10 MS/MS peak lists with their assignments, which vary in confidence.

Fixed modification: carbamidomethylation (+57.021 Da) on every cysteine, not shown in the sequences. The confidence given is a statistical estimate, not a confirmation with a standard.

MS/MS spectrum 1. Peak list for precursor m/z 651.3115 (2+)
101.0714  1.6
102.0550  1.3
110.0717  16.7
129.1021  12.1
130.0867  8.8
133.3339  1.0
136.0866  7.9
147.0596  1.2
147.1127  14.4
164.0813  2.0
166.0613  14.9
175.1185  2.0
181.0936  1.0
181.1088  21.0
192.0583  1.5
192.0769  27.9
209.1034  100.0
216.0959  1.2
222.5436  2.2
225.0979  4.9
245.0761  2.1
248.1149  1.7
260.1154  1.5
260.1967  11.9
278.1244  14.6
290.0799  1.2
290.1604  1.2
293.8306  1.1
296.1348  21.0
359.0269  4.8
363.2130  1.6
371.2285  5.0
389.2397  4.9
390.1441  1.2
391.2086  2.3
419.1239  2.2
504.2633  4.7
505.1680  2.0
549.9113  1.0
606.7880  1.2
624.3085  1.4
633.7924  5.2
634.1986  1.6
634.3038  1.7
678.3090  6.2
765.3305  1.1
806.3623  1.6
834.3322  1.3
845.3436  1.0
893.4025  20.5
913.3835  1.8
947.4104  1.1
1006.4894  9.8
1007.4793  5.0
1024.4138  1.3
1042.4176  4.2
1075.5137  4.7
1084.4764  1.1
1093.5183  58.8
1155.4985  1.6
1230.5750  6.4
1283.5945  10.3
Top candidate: no confident match
Precursor neutral mass: 1300.608 Da

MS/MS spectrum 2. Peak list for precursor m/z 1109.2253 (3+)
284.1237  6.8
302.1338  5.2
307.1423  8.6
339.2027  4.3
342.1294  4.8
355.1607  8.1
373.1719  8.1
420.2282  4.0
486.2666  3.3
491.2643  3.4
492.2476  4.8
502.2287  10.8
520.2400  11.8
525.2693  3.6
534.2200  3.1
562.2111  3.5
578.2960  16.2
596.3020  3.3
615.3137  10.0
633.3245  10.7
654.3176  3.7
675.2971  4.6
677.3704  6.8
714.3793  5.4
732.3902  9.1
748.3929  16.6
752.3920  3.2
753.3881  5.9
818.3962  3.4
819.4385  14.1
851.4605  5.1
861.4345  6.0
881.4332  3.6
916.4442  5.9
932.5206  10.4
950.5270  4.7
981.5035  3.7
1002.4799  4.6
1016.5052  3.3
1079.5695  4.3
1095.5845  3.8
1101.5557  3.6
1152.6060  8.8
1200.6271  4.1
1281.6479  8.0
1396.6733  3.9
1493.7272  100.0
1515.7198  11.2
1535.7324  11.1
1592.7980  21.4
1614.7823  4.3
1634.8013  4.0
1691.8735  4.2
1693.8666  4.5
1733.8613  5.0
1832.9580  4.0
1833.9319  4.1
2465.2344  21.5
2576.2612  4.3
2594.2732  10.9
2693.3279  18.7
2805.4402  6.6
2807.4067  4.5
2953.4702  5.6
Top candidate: no reliable match
Precursor neutral mass: 3324.654 Da

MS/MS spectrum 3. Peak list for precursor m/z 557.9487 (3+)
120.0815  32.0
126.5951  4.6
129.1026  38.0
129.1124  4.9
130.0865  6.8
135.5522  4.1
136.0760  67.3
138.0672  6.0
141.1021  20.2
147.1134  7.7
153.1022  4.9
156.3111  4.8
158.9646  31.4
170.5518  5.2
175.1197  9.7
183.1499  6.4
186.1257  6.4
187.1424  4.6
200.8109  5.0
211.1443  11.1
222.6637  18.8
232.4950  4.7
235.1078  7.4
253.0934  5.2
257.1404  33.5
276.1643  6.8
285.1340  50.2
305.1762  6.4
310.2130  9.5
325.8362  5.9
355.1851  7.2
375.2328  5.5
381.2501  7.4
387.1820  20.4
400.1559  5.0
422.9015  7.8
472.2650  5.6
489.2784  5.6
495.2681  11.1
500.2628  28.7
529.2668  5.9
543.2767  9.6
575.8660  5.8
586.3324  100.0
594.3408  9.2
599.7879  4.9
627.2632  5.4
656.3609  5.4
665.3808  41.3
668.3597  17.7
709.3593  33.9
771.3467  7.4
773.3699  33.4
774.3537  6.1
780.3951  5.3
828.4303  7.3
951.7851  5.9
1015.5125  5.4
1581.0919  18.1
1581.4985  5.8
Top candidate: not identified
Precursor neutral mass: 1670.824 Da

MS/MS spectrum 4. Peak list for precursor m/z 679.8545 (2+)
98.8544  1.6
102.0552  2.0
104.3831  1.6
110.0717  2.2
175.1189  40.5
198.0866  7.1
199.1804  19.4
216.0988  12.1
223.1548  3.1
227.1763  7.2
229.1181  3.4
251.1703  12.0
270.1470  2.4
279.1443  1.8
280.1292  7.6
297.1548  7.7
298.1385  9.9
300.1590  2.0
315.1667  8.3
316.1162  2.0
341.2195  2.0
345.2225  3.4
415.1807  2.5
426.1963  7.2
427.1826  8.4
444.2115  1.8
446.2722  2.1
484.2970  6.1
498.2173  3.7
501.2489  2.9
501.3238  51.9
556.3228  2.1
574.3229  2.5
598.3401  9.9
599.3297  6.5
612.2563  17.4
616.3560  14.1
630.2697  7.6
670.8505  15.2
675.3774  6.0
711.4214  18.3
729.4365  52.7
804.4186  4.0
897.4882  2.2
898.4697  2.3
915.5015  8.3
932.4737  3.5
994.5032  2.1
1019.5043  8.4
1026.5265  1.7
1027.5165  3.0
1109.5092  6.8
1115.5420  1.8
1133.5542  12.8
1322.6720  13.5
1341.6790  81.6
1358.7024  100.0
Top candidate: no peptide assigned
Precursor neutral mass: 1357.694 Da

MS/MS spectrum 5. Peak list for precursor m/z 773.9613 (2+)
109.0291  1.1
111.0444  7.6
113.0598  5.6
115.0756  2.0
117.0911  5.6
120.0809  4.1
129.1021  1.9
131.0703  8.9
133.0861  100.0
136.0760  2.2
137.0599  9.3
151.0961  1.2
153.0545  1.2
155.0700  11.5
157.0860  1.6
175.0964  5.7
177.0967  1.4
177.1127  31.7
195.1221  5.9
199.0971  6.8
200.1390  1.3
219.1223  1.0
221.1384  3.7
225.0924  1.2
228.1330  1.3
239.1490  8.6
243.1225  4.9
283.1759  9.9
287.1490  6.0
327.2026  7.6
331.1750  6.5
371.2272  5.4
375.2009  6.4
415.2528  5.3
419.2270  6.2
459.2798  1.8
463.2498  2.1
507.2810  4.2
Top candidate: no confident match
Precursor neutral mass: 1545.908 Da

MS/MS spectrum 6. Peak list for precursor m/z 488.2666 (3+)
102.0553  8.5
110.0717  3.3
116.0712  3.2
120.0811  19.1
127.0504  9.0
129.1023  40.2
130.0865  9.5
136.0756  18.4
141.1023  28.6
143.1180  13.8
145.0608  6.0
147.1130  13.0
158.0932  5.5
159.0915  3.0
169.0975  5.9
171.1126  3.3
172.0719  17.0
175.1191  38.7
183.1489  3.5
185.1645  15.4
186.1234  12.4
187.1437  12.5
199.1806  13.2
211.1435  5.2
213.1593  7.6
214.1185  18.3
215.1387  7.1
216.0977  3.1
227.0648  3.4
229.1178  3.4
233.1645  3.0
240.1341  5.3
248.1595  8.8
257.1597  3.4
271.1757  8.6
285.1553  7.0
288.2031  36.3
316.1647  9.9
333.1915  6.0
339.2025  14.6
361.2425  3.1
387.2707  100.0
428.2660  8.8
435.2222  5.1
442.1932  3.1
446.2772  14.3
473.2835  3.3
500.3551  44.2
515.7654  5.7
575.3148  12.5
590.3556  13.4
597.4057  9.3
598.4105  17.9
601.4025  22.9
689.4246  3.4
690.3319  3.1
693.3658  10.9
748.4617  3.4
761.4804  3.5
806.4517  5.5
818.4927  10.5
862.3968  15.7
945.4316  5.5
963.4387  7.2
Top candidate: no confident match
Precursor neutral mass: 1461.778 Da

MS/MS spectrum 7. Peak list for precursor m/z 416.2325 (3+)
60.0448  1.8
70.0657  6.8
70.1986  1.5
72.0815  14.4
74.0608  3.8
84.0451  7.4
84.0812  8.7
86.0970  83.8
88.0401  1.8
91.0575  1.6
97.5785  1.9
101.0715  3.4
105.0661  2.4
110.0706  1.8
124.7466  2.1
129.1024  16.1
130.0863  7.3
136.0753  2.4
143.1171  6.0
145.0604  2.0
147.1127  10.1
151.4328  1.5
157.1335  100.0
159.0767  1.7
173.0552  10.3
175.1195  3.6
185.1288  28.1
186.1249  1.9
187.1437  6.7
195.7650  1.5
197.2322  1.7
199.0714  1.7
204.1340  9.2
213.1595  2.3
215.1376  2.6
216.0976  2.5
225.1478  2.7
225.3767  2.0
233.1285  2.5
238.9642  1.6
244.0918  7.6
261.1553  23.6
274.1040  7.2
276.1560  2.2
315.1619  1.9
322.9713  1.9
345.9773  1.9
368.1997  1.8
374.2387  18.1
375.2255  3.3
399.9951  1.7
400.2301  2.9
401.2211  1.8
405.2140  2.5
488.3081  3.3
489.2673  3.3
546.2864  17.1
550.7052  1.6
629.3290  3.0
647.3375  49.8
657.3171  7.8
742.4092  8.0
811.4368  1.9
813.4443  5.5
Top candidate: no peptide assigned
Precursor neutral mass: 1245.676 Da

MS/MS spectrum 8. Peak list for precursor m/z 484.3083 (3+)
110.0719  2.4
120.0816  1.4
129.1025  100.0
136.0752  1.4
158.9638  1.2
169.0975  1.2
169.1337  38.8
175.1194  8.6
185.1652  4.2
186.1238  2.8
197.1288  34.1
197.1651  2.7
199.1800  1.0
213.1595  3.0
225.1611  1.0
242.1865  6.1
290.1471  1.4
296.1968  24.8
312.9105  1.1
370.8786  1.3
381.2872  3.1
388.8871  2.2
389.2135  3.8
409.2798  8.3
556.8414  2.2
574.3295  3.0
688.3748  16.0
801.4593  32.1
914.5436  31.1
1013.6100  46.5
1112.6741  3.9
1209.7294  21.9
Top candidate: none found
Precursor neutral mass: 1449.903 Da

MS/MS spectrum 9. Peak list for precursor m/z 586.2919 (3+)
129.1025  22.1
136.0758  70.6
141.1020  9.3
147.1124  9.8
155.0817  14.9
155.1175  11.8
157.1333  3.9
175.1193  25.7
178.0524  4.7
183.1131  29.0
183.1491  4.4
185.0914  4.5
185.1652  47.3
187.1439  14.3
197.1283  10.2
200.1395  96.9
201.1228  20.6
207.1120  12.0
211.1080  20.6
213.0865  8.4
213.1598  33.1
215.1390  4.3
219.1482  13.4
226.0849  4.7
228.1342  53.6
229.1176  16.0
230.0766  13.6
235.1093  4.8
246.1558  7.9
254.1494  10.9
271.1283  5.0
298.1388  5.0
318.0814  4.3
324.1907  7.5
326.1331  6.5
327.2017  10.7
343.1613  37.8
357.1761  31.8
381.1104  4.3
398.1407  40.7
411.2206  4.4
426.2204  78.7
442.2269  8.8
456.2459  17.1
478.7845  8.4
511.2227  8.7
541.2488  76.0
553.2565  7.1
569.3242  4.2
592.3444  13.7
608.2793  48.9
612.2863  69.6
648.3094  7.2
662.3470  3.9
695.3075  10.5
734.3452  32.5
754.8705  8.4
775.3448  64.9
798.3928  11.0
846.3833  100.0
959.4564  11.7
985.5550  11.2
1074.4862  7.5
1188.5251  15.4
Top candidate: unassigned
Precursor neutral mass: 1755.854 Da

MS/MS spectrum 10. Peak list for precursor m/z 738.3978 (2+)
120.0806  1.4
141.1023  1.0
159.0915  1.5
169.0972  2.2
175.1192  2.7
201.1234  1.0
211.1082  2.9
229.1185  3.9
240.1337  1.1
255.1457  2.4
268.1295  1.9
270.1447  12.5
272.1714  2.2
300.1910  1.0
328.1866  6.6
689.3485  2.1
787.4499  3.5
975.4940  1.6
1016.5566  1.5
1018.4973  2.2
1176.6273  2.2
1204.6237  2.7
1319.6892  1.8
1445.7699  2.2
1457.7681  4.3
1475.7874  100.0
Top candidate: unassigned
Precursor neutral mass: 1474.781 Da

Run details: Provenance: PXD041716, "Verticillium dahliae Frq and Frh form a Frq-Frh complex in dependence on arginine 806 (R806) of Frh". The biological material was derived from Verticillium dahliae JR2. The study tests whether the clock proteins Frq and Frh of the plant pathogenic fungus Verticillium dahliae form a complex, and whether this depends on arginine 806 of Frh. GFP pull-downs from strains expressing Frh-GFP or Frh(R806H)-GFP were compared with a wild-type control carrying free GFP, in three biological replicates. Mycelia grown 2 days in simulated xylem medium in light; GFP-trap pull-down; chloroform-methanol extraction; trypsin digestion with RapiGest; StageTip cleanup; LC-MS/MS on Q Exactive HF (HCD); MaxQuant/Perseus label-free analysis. Protein digestion was performed with trypsin. Instrument | Q Exactive HF. Fragments with a clear isotope pattern were recalculated as singly charged ions.